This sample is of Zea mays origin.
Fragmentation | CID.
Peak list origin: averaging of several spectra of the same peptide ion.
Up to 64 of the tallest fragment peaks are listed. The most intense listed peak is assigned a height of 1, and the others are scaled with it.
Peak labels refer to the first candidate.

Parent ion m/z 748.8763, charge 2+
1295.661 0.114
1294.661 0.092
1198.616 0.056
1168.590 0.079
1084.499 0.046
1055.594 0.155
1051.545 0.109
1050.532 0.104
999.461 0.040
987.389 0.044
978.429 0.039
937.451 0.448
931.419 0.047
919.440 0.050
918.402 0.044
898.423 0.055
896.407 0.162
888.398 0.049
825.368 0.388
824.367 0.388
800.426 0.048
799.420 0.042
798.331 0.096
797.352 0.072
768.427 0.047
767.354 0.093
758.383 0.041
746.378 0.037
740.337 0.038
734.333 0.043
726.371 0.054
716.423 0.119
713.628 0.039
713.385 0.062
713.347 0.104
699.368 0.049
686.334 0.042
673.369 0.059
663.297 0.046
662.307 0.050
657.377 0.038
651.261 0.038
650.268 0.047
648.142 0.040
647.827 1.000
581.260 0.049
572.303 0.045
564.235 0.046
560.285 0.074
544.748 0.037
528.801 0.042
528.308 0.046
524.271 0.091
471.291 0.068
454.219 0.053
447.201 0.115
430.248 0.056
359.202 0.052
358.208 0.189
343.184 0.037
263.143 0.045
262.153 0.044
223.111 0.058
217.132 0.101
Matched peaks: internal PFI 358.208, b4 447.201, internal PFII 471.291, y4 524.271, internal PFIIG 528.308, b5 560.285, y11++ 647.827, b6 673.369, y12++ 713.347, p-NH3++ 740.337, y6 767.354, y7 824.367, y7 isotope 825.368, y8-H2O 919.440, y8 937.451, y9 1050.532, y9 isotope 1051.545, y11 1294.661, y11 isotope 1295.661
Interpretation: AMPFIIGNETFEK
Conf.: 99%
Modifications: none | Molecular formula: C69H105N15O20S | Monoisotopic mass: 1495.7381 Da | Explained intensity: 59% | Bonds covered: 7 of 12 | Stretches of unproven order: P3-F4, N8-E9, T10-K13